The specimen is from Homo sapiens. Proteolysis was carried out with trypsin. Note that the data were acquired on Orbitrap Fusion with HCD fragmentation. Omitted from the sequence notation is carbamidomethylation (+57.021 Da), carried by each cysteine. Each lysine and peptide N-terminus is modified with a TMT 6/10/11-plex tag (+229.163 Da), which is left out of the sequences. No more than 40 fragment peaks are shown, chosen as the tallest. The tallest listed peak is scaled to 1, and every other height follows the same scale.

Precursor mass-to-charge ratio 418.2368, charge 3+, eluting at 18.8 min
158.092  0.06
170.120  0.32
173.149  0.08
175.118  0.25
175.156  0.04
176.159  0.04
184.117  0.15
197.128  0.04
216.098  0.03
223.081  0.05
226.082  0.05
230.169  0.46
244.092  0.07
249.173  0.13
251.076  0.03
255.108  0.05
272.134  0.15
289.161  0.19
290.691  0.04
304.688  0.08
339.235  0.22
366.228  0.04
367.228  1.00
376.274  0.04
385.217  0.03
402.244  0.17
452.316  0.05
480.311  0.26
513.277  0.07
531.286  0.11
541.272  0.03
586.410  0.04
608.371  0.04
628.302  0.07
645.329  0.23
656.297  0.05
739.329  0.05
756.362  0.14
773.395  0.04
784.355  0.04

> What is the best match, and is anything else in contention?
HLQNEINR 0.99

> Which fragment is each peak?
158.092  y1-NH3
175.118  y1
184.117  b1²⁺
216.098  NE-CO internal
226.082  NE-H2O internal
230.169  tag ion
244.092  NE internal
272.134  y2-NH3
289.161  y2
304.688  b3²⁺
339.235  a1
367.228  b1
385.217  y3-NH3
402.244  y3
452.316  a2
480.311  b2
513.277  y4-H2O
531.286  y4
608.371  b3
628.302  y5-NH3
645.329  y5
756.362  y6-NH3
773.395  y6

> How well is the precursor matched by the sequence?
Referenced to the computed m/z of 418.2368, the error is -0.1 ppm.

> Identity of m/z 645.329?
The peak at m/z 645.329 is y5: the last 5 residues (NEINR), charge 1+.

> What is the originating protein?
Sacsin (SACS, Q9NZJ4), residues 4354 to 4361.